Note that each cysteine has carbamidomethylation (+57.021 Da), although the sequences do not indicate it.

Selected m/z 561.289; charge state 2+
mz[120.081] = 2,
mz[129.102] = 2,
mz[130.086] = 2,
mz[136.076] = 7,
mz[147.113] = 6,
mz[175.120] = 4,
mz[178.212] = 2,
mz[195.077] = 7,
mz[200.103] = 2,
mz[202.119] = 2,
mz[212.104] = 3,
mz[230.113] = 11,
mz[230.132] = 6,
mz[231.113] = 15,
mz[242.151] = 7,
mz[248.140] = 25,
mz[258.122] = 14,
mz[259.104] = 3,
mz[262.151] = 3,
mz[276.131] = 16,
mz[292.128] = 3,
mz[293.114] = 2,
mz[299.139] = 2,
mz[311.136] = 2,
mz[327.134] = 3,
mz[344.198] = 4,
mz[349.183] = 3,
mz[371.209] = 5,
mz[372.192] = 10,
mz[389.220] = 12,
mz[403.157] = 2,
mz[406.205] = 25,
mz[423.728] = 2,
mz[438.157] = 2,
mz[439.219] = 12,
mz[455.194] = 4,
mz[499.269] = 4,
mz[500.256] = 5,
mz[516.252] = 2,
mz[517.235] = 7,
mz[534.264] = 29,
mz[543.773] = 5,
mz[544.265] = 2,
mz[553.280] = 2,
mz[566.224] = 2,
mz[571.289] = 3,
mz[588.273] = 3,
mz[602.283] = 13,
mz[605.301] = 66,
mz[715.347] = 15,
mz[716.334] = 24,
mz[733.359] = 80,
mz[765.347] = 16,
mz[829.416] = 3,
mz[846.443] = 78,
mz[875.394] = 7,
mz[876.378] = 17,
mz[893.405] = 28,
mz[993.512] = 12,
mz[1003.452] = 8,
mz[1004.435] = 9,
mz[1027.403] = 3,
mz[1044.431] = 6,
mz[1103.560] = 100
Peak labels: 175.120 is y1, 262.151 is y2, 349.183 is y3, 406.205 is y4, 534.264 is y5, 605.301 is y6, 733.359 is y7, 846.443 is y8, 423.728 is y8++, 993.512 is y9, 276.131 is b2, 389.220 is b3, 516.252 is y5-H2O, 517.235 is y5-NH3, 588.273 is y6-NH3, 715.347 is y7-H2O, 716.334 is y7-NH3, 829.416 is y8-NH3, 258.122 is b2-H2O, 371.209 is b3-H2O, 372.192 is b3-NH3, 499.269 is b4-H2O, 500.256 is b4-NH3, 571.289 is b5-NH3, 248.140 is a2, 200.103 is internal-QA, 242.151 is internal-IQ, 120.081 is imm F
Sequence: QFIQAQGSSR - 0.99
PTMs: none; Monoisotopic mass: 1120.5625 Da; Protein: Bifunctional glutamate/proline--tRNA ligase (LOC113498448, A0A7E5W0U1); Position in protein: 475-484; Organism: Trichoplusia ni

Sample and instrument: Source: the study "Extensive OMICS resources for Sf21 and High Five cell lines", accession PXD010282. Species listed for the study: Spodoptera frugiperda and Trichoplusia ni. Sample details: strain: High Five; material: cells; extract: tryptic peptides, high pH reversed-phase prefractionated; method: MaxQuant Andromeda peak list, HCD FTMS. Proteolysis was carried out with trypsin. Fragment peaks have been charge-reduced to 1+ wherever their charge could be determined.